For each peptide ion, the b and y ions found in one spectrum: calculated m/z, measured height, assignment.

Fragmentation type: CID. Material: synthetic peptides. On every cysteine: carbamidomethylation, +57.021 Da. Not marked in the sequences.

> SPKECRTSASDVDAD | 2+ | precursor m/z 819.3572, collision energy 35
[442.230,3] (b4)
[602.260,6] (b5)
[610.272,35] (b11 2+)
[659.806,39] (b12 2+)
[692.273,2] (y7)
[717.320,100] (b13 2+)
[727.315,72] (y13 2+)
[752.838,72] (b14 2+)
[758.361,6] (b6)
[775.841,5] (y14 2+)
[779.305,5] (y8)
[859.409,3] (b7)
[946.441,3] (b8)
[1017.478,14] (b9)
[1036.454,2] (y10)
[1104.510,3] (b10)
[1196.485,10] (y11)
[1219.537,9] (b11)
[1318.606,2] (b12)
[1325.527,8] (y12)

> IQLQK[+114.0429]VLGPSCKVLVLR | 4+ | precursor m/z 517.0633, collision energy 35
[242.150,11] (b2)
[243.178,2] (y6 3+)
[355.234,7] (b3)
[357.883,10] (y9 3+)
[363.219,2] (b5 2+)
[364.263,1] (y6 2+)
[376.890,3] (y10 3+)
[387.271,4] (y3)
[412.753,9] (b6 2+)
[414.585,8] (y11 3+)
[444.278,1] (y7 2+)
[469.295,38] (b7 2+)
[483.293,16] (b4)
[487.794,3] (y8 2+)
[489.610,5] (b12 3+)
[497.806,29] (b8 2+)
[500.355,6] (y4)
[528.320,11] (y13 3+)
[536.321,44] (y9 2+)
[560.327,2] (b14 3+)
[564.832,100] (y10 2+)
[571.006,4] (y14 3+)
[599.424,1] (y5)
[608.701,45] (y15 3+)
[621.374,60] (y11 2+)
[651.387,6] (y16 3+)
[669.864,2] (b11 2+)
[670.908,7] (y12 2+)
[725.430,2] (b5)
[733.911,1] (b12 2+)
[783.445,2] (b13 2+)
[824.499,7] (b6)
[994.604,1] (b8)

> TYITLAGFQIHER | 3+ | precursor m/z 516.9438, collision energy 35
[265.118,12] (b2)
[378.202,3] (b3)
[443.730,6] (y7 2+)
[479.250,11] (b4)
[535.791,4] (y9 2+)
[586.315,32] (y10 2+)
[592.334,1] (b5)
[642.857,100] (y11 2+)
[663.371,1] (b6)
[724.388,2] (y12 2+)